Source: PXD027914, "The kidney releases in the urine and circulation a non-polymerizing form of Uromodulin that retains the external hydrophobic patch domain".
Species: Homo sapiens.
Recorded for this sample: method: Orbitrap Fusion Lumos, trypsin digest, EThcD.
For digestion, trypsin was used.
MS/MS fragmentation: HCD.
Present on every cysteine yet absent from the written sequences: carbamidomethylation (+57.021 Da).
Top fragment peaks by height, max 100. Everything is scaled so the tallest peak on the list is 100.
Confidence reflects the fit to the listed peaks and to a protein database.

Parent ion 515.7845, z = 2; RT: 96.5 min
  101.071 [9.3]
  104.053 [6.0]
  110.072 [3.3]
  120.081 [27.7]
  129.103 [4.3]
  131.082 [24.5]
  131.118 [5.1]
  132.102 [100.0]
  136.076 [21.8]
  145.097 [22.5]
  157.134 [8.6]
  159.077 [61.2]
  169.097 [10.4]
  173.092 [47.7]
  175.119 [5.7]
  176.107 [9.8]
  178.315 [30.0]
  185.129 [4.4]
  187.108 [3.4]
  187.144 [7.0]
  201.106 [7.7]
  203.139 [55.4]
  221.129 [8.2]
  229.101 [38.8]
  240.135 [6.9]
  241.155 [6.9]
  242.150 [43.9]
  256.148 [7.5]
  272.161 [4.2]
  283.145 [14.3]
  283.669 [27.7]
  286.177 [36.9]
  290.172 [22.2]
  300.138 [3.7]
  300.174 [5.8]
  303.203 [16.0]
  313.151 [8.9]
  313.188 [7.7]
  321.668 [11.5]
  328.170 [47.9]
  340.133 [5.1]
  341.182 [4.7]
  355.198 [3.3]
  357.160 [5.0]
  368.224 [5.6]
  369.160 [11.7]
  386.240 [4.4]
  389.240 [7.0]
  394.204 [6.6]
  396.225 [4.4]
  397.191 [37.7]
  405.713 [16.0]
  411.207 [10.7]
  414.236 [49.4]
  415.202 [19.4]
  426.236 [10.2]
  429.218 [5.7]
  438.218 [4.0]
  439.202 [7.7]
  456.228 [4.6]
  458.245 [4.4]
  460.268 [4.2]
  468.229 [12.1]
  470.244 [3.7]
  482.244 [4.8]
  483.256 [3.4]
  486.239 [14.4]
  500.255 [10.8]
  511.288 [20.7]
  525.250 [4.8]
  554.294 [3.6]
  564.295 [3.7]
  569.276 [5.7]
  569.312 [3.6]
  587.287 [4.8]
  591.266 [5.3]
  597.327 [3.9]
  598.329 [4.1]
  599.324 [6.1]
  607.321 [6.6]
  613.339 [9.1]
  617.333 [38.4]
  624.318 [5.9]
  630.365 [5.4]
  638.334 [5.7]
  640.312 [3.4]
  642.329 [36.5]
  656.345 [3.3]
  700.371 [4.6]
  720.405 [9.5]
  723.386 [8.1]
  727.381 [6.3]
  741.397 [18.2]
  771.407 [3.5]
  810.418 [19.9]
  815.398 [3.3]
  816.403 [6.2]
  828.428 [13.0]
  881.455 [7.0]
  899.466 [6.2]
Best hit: TALQPMVSAL (confident, 99%)
Chemical formula: C45H79N11O14S; Calculated mass: 1029.5529 Da; Explained intensity: 49%; Bond coverage: 8 of 9; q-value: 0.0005; Order not fixed by the main ion series: T1-A2
Annotation: 132.102 y1, 203.139 y2, 414.236 b4, 328.170 int PMV, 173.092 b2, 617.333 y6, 286.177 b3, 642.329 b6, 145.097 a2, 290.172 y3, 511.288 b5, 810.418 b8-18, 415.202 int PMVS, 741.397 b7, 486.239 int PMVSA, 828.428 b8, 101.071 imm Q, 723.386 b7-18, 313.188 int ALQ, 389.240 y4, 881.455 b9-18, 727.381 y7-18, 899.466 b9, 599.324 y6-18, 104.053 imm M, 624.318 b6-18, 357.160 int QPM, 456.228 int QPMV, 396.225 b4-18, 185.129 y2-18, 386.240 a4, 272.161 y3-18, 470.244 int LQPM